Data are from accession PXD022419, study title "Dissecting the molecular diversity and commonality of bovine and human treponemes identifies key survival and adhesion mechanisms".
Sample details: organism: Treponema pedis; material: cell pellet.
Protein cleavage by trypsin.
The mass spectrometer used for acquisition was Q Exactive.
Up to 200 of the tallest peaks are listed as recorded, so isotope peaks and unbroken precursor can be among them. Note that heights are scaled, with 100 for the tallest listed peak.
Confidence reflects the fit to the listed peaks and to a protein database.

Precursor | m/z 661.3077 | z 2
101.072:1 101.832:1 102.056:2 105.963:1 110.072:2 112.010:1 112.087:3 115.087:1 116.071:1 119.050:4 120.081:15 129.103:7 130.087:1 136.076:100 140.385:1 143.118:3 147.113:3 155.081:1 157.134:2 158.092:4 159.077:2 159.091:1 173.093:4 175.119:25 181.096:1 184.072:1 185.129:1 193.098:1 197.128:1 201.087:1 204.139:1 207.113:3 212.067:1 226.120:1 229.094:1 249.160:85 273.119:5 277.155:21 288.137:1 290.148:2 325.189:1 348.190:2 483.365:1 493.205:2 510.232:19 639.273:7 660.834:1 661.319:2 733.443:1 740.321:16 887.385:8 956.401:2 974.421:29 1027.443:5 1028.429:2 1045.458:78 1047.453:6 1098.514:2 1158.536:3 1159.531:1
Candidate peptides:
- YIASFTEGYDR (99%)
Mods: none | Calculated monoisotopic mass: 1320.5986 Da | Mass error: +1.7 ppm | Backbone bonds with an ion: 9 of 10 | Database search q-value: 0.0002 | From protein: Putative phosphate acyltransferase (plsC, S6A200) | Precursor neutral mass: 1320.601 Da | Stretches of unproven order: G8-Y9
Assignments:
* 102.056 = imm E
* 112.087 = imm R-17
* 120.081 = imm F
* 136.076 = imm Y
* 157.134 = IA-28 internal
* 158.092 = y1-17
* 159.077 = AS internal
* 175.119 = y1
* 185.129 = IA internal
* 249.160 = a2
* 273.119 = y2-17
* 277.155 = b2
* 290.148 = y2
* 348.190 = b3
* 493.205 = y4-17
* 510.232 = y4
* 639.273 = y5
* 740.321 = y6
* 887.385 = y7
* 956.401 = y8-18
* 974.421 = y8
* 1027.443 = y9-18
* 1028.429 = y9-17
* 1045.458 = y9
* 1158.536 = y10
* 1159.531 = y10+i